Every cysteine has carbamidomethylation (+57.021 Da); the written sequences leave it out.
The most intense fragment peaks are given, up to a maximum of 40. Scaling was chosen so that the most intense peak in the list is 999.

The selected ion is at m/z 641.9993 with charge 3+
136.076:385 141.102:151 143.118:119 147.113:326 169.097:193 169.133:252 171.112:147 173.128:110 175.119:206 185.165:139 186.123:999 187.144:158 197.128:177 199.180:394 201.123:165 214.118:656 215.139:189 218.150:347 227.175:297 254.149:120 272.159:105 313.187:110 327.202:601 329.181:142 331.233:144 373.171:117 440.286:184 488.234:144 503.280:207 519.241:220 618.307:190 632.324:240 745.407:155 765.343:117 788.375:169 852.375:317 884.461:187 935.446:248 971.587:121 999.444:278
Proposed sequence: NVLIITDGVFSM[Oxidation]DGDIAK (secure)
Calculated mass: 1922.9659 Da | Precursor error: +5.3 ppm | Backbone bonds with an ion: 11 of 17 | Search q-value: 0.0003 | Protein: 8-amino-7-ketopelargonate synthase (SAMN05660923_01919, A0A1H2ZYZ6) | Residues: 174-191 | Order not shown by the fragments: N1-V2, I5-V9, G14-D15
Peaks accounted for: y1 at 147.113; y2 at 218.150; y3 at 331.233; y5 at 503.280; y6 at 618.307; y7 at 765.343; y8 at 852.375; y9 at 999.444; b2 at 214.118; b3 at 327.202; b4 at 440.286; y2-NH3 at 201.123; y8-CH4SO at 788.375; y9-CH4SO at 935.446; a2 at 186.123; internal-IT-CO at 187.144; internal-IT-H2O at 197.128; internal-LI-CO at 199.180; internal-IT at 215.139; internal-LI at 227.175; internal-TDGV at 373.171

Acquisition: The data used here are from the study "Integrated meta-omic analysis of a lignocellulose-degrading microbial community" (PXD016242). Sample conditions: organism: SEM1b microbial consortium (Ruminiclostridium thermocellum, Coprothermobacter proteolyticus, Methanothermobacter thermautotrophicus and others); material: cells from culture; medium: spruce cellulose medium; time: 18 h. Digestion of the proteins employed trypsin. Peptides were fragmented with HCD and the spectra were recorded on Q Exactive.